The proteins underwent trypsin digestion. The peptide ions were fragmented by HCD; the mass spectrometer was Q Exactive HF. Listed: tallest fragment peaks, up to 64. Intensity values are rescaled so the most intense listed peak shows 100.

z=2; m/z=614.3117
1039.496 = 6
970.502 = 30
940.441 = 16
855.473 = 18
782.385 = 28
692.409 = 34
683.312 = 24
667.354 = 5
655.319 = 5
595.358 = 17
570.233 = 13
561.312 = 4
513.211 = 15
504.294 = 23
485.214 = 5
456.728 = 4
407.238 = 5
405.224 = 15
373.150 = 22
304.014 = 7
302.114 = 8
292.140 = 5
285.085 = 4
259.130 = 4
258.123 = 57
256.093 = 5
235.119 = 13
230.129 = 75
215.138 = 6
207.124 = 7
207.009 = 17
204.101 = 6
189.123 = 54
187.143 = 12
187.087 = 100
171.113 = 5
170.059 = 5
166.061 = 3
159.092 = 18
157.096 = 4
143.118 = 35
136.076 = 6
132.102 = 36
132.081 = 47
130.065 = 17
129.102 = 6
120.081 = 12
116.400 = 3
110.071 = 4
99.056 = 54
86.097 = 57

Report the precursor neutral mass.
1226.609 Da, obtained as 2 × (m/z − 1.00728).

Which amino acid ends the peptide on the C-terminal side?
L/I = leucine or isoleucine.

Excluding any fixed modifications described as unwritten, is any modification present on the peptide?
No, none.

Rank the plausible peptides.
#1 AWDYPHGLVGL, firm, 99%

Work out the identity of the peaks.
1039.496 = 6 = b9+
970.502 = 30 = y9+
940.441 = 16 = b8+
855.473 = 18 = y8+
782.385 = 28 = ?
692.409 = 34 = y7+
683.312 = 24 = ?
667.354 = 5 = ?
655.319 = 5 = ?
595.358 = 17 = y6+
570.233 = 13 = ?
561.312 = 4 = internal PHGLVG
513.211 = 15 = internal DYPH
504.294 = 23 = internal PHGLV
485.214 = 5 = ?
456.728 = 4 = ?
407.238 = 5 = internal HGLV
405.224 = 15 = internal PHGL
373.150 = 22 = b3+
304.014 = 7 = ?
302.114 = 8 = internal WD
292.140 = 5 = internal PHG
285.085 = 4 = ?
259.130 = 4 = ?
258.123 = 57 = b2+
256.093 = 5 = ?
235.119 = 13 = internal PH
230.129 = 75 = a2+
215.138 = 6 = ?
207.124 = 7 = internal PH-CO
207.009 = 17 = ?
204.101 = 6 = ?
189.123 = 54 = y2+
187.143 = 12 = ?
187.087 = 100 = ?
171.113 = 5 = y2-H2O+
170.059 = 5 = ?
166.061 = 3 = ?
159.092 = 18 = Imm-W
157.096 = 4 = internal VG
143.118 = 35 = ?
136.076 = 6 = Imm-Y
132.102 = 36 = y1+
132.081 = 47 = ?
130.065 = 17 = ?
129.102 = 6 = internal VG-CO
120.081 = 12 = ?
116.400 = 3 = ?
110.071 = 4 = Imm-H
99.056 = 54 = ?
86.097 = 57 = Imm-L/I

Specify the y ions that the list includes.
y1, y2, y6, y7, y8 and y9.